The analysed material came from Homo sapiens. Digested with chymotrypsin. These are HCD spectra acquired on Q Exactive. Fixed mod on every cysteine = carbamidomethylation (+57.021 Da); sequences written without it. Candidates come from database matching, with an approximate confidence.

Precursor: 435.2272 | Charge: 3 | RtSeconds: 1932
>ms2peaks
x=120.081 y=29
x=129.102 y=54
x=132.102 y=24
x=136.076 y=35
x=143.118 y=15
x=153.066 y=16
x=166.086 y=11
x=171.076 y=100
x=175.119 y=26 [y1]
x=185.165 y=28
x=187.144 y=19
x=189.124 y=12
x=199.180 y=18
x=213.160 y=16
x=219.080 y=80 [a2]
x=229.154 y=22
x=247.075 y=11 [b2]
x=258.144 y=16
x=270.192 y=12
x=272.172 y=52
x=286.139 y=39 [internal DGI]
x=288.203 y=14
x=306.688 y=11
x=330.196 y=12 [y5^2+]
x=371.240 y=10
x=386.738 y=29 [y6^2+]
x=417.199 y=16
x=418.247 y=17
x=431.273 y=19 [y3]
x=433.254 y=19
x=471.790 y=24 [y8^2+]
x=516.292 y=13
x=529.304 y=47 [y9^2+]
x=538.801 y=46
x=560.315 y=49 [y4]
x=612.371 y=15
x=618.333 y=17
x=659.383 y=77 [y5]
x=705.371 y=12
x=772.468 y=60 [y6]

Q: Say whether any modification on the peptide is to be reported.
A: No modifications to list.

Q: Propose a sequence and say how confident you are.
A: DMDGIIVEKQR
Chance of being right: 99%
Close rivals: nothing close

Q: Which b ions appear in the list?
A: b2.